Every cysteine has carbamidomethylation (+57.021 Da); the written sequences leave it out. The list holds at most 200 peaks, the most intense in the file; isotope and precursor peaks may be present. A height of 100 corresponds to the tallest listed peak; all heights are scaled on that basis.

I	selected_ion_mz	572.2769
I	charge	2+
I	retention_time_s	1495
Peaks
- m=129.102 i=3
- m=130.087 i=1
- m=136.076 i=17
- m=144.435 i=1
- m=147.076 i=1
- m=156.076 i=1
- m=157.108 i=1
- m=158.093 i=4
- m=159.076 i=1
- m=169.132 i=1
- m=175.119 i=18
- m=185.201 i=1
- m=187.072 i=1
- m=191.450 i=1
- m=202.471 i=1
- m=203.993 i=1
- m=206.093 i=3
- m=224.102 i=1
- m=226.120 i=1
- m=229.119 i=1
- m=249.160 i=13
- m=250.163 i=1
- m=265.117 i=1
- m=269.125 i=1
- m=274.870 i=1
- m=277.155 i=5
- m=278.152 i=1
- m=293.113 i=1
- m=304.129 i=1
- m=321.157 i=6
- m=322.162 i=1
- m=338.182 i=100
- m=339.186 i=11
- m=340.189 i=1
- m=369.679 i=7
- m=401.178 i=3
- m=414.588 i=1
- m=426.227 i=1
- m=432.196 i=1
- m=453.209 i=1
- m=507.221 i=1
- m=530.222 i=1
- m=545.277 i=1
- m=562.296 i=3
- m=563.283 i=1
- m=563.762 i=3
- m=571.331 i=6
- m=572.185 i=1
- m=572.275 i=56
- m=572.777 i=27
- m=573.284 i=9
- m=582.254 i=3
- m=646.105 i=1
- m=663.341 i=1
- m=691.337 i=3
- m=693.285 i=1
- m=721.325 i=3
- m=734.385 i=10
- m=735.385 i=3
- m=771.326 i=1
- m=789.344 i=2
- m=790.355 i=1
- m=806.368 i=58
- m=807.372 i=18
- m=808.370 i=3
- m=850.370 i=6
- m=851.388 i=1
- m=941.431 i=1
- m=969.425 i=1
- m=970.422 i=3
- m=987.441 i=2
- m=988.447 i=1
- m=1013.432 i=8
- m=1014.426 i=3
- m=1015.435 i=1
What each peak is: immonium Y (136.076), y1-H2O (157.108), y1-NH3 (158.093), y1 (175.119), a2 (249.160), a2 iso1 (250.163), internal YE-CO (265.117), b2 (277.155), internal YE (293.113), y2-NH3 (321.157), y2-NH3 iso1 (322.162), y2 (338.182), y2 iso1 (339.186), y2 iso2 (340.189), y5 2+ (369.679), internal RED (401.178), y3 (453.209), y7-NH3 2+ (507.221), internal ERED (530.222), b4-NH3 (545.277), b4 (562.296), precursor-NH3 2+ (563.762), precursor 2+ (572.275), precursor 2+ iso1 (572.777), precursor 2+ iso2 (573.284), y4 (582.254), a5 (663.341), b5 (691.337), y5-NH3 (721.325), b6-NH3 (789.344), b6-NH3 iso1 (790.355), b6 (806.368), b6 iso1 (807.372), b6 iso2 (808.370), y6-NH3 (850.370), a7 (941.431), b7 (969.425), y7-NH3 (1013.432)
Plausible peptides:
* LYEREDYR: 99%
Chemical formula: C50H74N14O17
Theoretical neutral mass: 1142.5356 Da
Share of listed intensity explained: 88%
Backbone bonds with an ion: 6 of 7
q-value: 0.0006
From protein: Gamma-crystallin D (CRYGD, P07320)
Protein's organism: Homo sapiens
Stretches of unproven order: L1-Y2

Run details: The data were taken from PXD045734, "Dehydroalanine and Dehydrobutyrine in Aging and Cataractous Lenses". Taxon: Homo sapiens. The sample: material: lens fiber cells; extract: urea-insoluble fraction; lens region: inner nucleus. Proteolysis: trypsin. The instrument in this experiment was Q Exactive; ions were fragmented by HCD.